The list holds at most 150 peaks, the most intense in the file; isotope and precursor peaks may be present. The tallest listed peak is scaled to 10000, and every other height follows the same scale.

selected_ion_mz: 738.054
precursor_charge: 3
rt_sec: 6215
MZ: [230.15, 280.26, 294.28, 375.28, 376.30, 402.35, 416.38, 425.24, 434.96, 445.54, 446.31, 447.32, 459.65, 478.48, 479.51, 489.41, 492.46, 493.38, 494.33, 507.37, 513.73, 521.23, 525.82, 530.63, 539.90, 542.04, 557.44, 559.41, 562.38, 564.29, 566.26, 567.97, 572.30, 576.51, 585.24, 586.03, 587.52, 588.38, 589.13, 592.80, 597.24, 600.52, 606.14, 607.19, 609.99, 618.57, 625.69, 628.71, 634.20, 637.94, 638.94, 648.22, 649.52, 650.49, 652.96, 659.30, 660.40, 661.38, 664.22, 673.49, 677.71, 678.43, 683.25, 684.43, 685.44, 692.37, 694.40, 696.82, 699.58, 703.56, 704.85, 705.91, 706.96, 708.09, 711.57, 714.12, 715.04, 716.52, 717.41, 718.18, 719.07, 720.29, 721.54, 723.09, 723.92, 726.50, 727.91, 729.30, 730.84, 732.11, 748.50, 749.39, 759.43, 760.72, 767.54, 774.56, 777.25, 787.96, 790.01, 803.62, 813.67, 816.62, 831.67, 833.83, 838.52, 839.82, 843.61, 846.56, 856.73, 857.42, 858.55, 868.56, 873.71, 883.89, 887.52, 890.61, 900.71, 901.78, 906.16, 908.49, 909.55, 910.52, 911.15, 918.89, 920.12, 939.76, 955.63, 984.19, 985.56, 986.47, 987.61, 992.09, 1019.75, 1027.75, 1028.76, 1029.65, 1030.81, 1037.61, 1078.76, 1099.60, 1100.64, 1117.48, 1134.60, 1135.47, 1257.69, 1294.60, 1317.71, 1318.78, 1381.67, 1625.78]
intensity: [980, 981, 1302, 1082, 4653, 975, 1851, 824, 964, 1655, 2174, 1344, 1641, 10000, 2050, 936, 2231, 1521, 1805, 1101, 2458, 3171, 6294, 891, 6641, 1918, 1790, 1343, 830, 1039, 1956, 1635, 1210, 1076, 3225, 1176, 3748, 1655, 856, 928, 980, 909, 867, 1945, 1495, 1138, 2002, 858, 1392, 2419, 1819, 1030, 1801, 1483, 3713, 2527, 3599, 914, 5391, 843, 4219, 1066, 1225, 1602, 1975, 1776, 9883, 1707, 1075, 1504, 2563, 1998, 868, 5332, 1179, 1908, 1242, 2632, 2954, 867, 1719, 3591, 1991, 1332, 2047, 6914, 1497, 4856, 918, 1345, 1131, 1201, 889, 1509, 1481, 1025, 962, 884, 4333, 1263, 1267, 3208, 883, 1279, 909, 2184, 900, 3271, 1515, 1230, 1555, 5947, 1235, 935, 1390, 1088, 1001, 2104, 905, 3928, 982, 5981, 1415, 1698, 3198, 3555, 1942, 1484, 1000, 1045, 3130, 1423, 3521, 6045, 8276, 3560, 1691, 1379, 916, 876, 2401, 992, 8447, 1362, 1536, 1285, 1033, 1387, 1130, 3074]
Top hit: (+229.16)-K(+229.16)PFSC(+57.02)PEC(+57.02)NLQFAR
Certainty: confident
Formula: C92[13C]8H156N24[15N]2O26S2; Calculated mass: 2211.1335 Da; Matched intensity: 22%; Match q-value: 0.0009; Source protein: Zinc finger and BTB domain-containing protein 24 (ZBTB24, O43167); Species: Homo sapiens; Order not fixed by the main ion series: none
Peak labels:
521.23  y4+
748.50  y6+
908.49  y7+
1037.61  y8+
1134.60  y9+
567.97  y9++
1294.60  y10+
1381.67  y11+
1625.78  y13+
587.52  b1+
294.28  b1++
684.43  b2+
831.67  b3+
416.38  b3++
1078.76  b5+
539.90  b5++
652.96  b7++
790.01  b9++
846.56  b10++
910.52  b11++
984.19  b12++
1019.75  b13++
803.62  a3+
813.67  y13++ or b3-H2O+
588.38  b1+ isotope
909.55  y7+ isotope
1135.47  y9+ isotope

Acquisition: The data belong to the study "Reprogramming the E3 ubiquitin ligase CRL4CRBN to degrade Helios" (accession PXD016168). Organism: Homo sapiens. Conditions of this sample: run type: fraction series; strain: Jurkat; material: cells; health: T-cell acute lymphoblastic leukemia cell line; time: 4 hours; tmt channels: vehicle (DMSO) x3, ALV1 1 µM, ALV2 1 µM; fraction: 13. The protein sample was treated with trypsin for digestion. Data were collected with CID fragmentation on Orbitrap Fusion Lumos. Fragment masses are of low resolution, good to about 0.5 m/z.